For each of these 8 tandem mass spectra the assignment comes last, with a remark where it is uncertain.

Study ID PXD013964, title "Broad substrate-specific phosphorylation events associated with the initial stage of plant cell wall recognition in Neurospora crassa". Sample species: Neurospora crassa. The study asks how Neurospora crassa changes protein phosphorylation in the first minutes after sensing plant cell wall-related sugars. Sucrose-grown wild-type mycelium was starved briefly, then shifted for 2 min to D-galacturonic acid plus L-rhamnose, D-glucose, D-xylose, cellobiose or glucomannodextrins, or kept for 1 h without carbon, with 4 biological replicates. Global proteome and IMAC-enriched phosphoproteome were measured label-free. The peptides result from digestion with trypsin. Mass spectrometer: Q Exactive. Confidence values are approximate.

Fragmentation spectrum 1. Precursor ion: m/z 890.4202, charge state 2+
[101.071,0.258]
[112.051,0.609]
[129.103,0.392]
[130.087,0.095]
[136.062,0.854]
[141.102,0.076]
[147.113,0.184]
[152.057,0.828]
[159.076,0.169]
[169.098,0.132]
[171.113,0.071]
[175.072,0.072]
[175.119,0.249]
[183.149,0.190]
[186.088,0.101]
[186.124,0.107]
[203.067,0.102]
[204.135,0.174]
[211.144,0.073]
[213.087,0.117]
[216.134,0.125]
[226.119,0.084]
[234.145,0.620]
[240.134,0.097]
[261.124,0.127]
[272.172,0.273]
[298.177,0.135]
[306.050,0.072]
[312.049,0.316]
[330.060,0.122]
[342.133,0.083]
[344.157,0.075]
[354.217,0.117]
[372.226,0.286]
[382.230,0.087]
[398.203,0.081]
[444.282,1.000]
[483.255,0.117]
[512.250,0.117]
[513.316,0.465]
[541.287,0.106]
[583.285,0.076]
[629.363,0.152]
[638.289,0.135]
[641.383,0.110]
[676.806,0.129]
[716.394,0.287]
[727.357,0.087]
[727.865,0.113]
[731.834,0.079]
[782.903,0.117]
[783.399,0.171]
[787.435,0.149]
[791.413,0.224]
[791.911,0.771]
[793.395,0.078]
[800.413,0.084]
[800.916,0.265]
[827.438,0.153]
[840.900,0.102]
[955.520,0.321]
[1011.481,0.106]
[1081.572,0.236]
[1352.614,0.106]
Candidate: SGIGTGQGS[+79.9663]PAASGQPISK [probable]
Bond coverage: 7 of 18
Taxon: Neurospora crassa
Peak annotations: 444.28 (y4) | 234.15 (y2) | 129.10 (y1-18) | 955.52 (y10) | 716.39 (y7) | 101.07 (immonium Q) | 1081.57 (y12-98) | 147.11 (y1) | 629.36 (y6) | 787.44 (y8) | 298.18 (int(PIS)) | 216.13 (y2-18) | 512.25 (int(PAASGQ)) | 541.29 (y12-98(2+)) | 240.13 (b3-18) | 130.09 (y1-17) | 398.20 (b5-18) | 583.29 (b7-18) | 344.16 (int(GTGQ))

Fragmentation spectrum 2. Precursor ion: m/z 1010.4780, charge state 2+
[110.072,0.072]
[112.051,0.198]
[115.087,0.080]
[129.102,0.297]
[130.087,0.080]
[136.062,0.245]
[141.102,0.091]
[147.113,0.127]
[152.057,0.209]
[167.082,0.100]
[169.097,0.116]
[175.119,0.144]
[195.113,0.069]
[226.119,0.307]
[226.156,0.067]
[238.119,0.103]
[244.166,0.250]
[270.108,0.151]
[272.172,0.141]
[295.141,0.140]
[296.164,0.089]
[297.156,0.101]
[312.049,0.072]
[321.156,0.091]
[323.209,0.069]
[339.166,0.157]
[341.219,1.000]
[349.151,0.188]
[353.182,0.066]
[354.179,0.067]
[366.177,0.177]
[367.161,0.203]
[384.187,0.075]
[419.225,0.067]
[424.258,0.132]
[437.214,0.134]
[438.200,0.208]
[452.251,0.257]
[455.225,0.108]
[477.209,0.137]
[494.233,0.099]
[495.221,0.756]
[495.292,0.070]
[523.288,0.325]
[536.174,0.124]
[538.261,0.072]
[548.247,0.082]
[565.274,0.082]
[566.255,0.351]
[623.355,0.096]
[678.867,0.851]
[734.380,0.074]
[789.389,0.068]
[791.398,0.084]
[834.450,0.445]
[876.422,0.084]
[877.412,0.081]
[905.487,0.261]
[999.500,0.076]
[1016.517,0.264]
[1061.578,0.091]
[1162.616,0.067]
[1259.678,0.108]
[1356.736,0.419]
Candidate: [+42.0106]-SAS[+79.9663]PAGAPPTGVAPNGPQPPK [probable]; alternatively [+42.0106]-S[+79.9663]ASPAGAPPTGVAPNGPQPPK [outside chance]
Bond coverage: 11 of 20
Taxon: Neurospora crassa
Peak annotations for the leading candidate: 341.22 (y3) | 678.87 (y14(2+)) | 495.22 (b6-98) | 834.45 (y8) | 1356.74 (y14) | 566.26 (b7-98) | 523.29 (int(PPTGVA)) | 226.12 (int(PQ)) | 129.10 (y1-18) | 905.49 (y9) | 452.25 (y4-17) | 244.17 (y2) | 438.20 (b5-98) | 367.16 (b4-98) | 366.18 (int(PNGP)) | 270.11 (b3-98) | 147.11 (y1) | 536.17 (b5) | 169.10 (int(PA)) | 1259.68 (y13) | 297.16 (int(PAGA)) | 623.36 (y6) | 141.10 (int(PA-28)) | 1061.58 (y11) | 130.09 (y1-17) | 734.38 (y16-17(2+)) | 323.21 (y3-18) | 195.11 (int(PP)) | 1162.62 (y12) | 226.16 (y2-18) | 353.18 (int(PPTG))

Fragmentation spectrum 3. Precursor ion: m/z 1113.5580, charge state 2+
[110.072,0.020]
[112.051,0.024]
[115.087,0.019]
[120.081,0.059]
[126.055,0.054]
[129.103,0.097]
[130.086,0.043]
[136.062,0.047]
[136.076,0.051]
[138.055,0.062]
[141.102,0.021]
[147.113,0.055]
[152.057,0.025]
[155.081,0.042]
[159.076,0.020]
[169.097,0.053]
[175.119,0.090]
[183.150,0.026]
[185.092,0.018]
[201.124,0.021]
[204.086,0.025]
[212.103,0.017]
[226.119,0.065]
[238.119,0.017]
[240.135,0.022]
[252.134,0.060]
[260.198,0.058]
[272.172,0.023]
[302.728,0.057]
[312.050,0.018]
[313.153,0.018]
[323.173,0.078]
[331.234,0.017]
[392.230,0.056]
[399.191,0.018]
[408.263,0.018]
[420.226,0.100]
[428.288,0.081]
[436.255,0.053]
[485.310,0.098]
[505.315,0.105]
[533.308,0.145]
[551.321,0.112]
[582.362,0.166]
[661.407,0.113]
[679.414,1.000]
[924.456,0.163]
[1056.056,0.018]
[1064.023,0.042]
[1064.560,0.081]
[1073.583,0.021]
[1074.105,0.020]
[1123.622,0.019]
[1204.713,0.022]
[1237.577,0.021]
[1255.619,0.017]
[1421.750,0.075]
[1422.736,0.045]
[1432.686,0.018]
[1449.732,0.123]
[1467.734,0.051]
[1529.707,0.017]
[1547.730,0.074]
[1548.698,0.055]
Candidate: DAGSGSLPRT[+79.9663]PTDLVPPGPALK [favoured]; alternatively DAGSGS[+79.9663]LPRTPTDLVPPGPALK [outside chance]; alternatively DAGS[+79.9663]GSLPRTPTDLVPPGPALK [outside chance]
Taxon: Neurospora crassa
Peak annotations for the leading candidate: 679.41 (y7) | 582.36 (y6) | 924.46 (b10-98) | 533.31 (int(PPGPAL)) | 1449.73 (b15-98) | 420.23 (int(PPGPA)) | 485.31 (y5) | 129.10 (y1-18) | 1064.56 (parent-98(2+)) | 428.29 (y4) | 323.17 (int(PGPA)) | 1547.73 (b15) | 226.12 (int(GPA)) | 252.13 (int(PPG)) | 260.20 (y2) | 147.11 (y1) | 169.10 (int(PA)) | 436.26 (int(PGPAL)) | 130.09 (y1-17) | 155.08 (int(PG)) | 1204.71 (y12) | 201.12 (int(SL)) | 1237.58 (b13-98) | 141.10 (int(PA-28)) | 159.08 (a2) | 1056.06 (y21(2+)) | 331.23 (y3) | 1529.71 (b15-18)

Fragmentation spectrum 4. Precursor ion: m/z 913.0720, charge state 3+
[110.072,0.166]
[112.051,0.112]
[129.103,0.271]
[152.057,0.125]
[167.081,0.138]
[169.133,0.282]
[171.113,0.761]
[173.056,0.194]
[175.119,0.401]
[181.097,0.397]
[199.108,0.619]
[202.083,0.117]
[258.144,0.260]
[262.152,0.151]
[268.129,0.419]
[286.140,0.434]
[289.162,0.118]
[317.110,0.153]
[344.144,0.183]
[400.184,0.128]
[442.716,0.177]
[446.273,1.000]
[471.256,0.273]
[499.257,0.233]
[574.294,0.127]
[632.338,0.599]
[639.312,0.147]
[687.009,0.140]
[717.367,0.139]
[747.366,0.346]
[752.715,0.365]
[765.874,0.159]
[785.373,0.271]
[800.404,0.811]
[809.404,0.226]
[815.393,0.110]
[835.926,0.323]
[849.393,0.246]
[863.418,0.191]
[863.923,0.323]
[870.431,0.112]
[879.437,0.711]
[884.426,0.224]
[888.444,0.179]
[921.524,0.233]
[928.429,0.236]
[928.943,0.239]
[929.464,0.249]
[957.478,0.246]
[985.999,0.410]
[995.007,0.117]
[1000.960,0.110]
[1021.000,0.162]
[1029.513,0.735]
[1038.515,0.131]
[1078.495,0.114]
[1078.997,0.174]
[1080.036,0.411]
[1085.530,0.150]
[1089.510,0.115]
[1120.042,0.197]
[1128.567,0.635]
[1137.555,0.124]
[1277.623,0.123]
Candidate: DGLPTS[+79.9663]GGVSAPSRPNS[+79.9663]IHDADAISR [uncertain]; alternatively DGLPT[+79.9663]SGGVSAPSRPNS[+79.9663]IHDADAISR [outside chance]; alternatively DGLPTSGGVSAPS[+79.9663]RPNS[+79.9663]IHDADAISR [outside chance]; alternatively DGLPTSGGVS[+79.9663]APSRPNS[+79.9663]IHDADAISR [outside chance]
Taxon: Neurospora crassa
Peak annotations for the leading candidate: 446.27 (y4) | 632.34 (y6) | 286.14 (b3) | 268.13 (b3-18) | 175.12 (y1) | 747.37 (y7) | 258.14 (a3) | 849.39 (y15-18(2+)) | 928.43 (y17-18(2+)) | 499.26 (y9(2+)) | 809.40 (y15-98(2+)) | 884.43 (y8) | 173.06 (b2) | 888.44 (y17-98(2+)) | 442.72 (y8(2+)) | 1079.00 (y21-98(2+) iso1) | 110.07 (immonium H) | 262.15 (y2) | 639.31 (y12-98(2+)) | 717.37 (y13-98(2+)) | 1277.62 (y12-98) | 995.01 (y20-98(2+)) | 1078.50 (y21-98(2+))

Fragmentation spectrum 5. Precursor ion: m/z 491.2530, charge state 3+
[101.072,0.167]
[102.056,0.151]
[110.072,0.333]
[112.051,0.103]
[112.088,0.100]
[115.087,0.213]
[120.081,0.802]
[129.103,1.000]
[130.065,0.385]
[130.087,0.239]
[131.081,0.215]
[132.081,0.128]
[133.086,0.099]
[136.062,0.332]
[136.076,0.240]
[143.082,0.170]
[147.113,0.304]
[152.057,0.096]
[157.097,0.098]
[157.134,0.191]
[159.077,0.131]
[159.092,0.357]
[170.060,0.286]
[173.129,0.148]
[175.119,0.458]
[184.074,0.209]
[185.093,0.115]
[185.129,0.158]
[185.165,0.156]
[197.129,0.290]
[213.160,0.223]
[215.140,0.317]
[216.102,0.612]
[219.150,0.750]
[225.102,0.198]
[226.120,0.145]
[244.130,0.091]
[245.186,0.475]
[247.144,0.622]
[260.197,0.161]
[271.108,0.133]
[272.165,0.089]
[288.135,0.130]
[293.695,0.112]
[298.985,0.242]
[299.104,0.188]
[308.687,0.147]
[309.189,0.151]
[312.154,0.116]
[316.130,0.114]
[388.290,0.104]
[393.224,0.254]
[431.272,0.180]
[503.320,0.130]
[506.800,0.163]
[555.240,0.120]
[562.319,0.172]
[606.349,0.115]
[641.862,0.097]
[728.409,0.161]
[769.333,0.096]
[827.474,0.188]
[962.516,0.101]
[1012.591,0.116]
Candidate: WEPPSGTDVDKLK [probable]
Bond coverage: 6 of 12
Taxon: Neurospora crassa
Peak annotations: 129.10 (y1-18) | 159.09 (immonium W) | 147.11 (y1) | 130.09 (y1-17) | 260.20 (y2) | 102.06 (immonium E) | 288.14 (a2) | 503.32 (y4) | 316.13 (b2) | 388.29 (y3) | 962.52 (y9)

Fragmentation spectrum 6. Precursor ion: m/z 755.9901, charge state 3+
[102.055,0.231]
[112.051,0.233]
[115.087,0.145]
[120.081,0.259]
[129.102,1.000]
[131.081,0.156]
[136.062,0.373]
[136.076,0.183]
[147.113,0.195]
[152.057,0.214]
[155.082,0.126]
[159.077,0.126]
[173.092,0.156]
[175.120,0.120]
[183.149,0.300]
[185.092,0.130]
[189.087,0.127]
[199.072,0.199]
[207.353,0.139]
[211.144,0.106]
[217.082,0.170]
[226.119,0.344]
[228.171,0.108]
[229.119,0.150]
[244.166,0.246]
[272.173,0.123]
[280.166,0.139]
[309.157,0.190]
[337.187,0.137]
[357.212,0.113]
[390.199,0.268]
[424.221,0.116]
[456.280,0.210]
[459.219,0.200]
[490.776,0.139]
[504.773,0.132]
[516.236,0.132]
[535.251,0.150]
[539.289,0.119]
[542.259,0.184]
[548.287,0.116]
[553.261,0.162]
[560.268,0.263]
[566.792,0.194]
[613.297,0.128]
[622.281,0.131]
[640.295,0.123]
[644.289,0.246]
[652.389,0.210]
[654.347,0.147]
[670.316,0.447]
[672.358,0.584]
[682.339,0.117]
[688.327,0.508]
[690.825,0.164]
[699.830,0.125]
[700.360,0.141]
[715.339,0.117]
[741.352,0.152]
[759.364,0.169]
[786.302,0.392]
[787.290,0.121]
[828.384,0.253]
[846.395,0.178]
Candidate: KVEVSEPLS[+79.9663]GSESAGATS[+79.9663]GGEK [favoured]; alternatively KVEVSEPLSGS[+79.9663]ESAGATS[+79.9663]GGEK [outside chance]; alternatively KVEVSEPLS[+79.9663]GSESAGAT[+79.9663]SGGEK [outside chance]
Taxon: Neurospora crassa
Peak annotations for the leading candidate: 129.10 (y1-18) | 672.36 (b6) | 688.33 (y8-98) | 786.30 (y8) | 390.20 (y4) | 560.27 (y6-98) | 102.06 (immonium E) | 456.28 (b4) | 459.22 (y5-98) | 147.11 (y1) | 846.40 (y10-98) | 759.36 (y9-98) | 654.35 (b6-18) | 504.77 (b10-98(2+)) | 548.29 (b11-98(2+)) | 357.21 (b3) | 228.17 (b2) | 211.14 (b2-17)

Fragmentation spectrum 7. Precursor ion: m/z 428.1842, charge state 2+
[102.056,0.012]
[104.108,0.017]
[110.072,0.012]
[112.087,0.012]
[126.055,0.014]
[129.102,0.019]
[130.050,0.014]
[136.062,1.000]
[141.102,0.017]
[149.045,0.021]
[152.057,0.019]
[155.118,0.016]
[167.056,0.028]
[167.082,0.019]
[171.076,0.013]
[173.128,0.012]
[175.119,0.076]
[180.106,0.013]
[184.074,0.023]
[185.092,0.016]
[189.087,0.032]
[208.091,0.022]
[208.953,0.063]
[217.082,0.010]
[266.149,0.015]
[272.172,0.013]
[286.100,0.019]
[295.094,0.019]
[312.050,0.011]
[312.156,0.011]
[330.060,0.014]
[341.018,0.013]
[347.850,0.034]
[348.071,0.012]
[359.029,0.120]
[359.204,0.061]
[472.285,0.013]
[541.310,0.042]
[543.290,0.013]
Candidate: SES[+79.9663]LPSR [probable]
Bond coverage: 4 of 6
Taxon: Neurospora crassa
Peak annotations: 175.12 (y1) | 359.20 (y3) | 541.31 (y5-98) | 189.09 (a2) | 286.10 (b3-98) | 472.29 (y4) | 102.06 (immonium E) | 112.09 (immonium R-17) | 217.08 (b2)

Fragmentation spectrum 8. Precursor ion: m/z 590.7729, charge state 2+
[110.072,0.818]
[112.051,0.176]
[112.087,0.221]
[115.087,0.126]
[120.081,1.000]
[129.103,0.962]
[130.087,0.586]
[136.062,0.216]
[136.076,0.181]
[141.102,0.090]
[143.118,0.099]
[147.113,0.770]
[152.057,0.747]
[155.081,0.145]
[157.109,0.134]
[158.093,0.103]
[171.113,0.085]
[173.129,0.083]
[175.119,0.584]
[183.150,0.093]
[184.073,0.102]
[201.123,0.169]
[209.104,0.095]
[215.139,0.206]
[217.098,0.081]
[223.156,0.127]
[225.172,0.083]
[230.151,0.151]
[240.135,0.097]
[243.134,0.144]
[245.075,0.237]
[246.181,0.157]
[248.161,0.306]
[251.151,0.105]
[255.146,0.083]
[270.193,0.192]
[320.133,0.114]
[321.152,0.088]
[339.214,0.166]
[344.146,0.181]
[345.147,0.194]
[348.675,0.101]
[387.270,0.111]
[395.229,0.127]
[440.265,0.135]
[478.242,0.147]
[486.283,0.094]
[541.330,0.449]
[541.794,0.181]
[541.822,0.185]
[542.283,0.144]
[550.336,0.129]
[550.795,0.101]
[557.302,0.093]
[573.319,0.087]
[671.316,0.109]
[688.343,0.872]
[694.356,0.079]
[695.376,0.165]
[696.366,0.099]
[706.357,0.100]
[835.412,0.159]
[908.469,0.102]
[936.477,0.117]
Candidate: RLS[+79.9663]FSDFTK [favoured]; alternatively RLSFS[+79.9663]DFTK [outside chance]
Taxon: Neurospora crassa
Peak annotations for the leading candidate: 120.08 (immonium F) | 129.10 (y1-18) | 688.34 (b6-98) | 147.11 (y1) | 130.09 (y1-17) | 248.16 (y2) | 112.09 (immonium R-17) | 270.19 (b2) | 541.79 (parent-98(2+)) | 339.21 (b3-98) | 835.41 (b7-98) | 230.15 (y2-18) | 395.23 (y3) | 486.28 (b4-98) | 573.32 (b5-98)